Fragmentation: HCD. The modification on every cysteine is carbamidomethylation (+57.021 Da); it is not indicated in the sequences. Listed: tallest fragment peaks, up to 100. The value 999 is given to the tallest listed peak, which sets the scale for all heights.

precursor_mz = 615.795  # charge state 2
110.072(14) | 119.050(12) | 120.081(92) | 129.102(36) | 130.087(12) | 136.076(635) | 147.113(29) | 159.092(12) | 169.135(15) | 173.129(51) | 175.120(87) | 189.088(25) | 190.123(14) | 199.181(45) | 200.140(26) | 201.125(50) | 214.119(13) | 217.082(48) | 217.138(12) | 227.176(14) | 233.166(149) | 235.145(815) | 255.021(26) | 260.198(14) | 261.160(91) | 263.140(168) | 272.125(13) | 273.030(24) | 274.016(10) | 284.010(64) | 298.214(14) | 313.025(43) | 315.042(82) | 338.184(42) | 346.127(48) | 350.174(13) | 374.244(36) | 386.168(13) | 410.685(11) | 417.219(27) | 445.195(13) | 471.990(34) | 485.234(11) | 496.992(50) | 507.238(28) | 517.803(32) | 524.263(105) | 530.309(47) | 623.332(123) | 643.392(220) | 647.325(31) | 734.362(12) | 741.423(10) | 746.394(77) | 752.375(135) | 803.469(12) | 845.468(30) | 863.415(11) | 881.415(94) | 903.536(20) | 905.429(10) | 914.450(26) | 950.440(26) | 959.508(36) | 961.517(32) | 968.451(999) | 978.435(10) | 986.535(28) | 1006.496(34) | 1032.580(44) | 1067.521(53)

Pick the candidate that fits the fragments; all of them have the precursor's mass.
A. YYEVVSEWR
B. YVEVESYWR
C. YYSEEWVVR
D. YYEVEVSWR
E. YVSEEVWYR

The answer is E, YVSEEVWYR.

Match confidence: very strong, 99%
Peak annotations:
imm. Y	136.076
imm. W	159.092
y1	175.120
int SE-28	189.088
int SE	217.082
a2	235.145
b2	263.140
y2	338.184
int SEE	346.127
b3	350.174
int VSEE	445.195
y3-17	507.238
y3	524.263
y4	623.332
y5-18	734.362
y5	752.375
y6-18	863.415
y6	881.415
y7-18	950.440
y7	968.451
y8	1067.521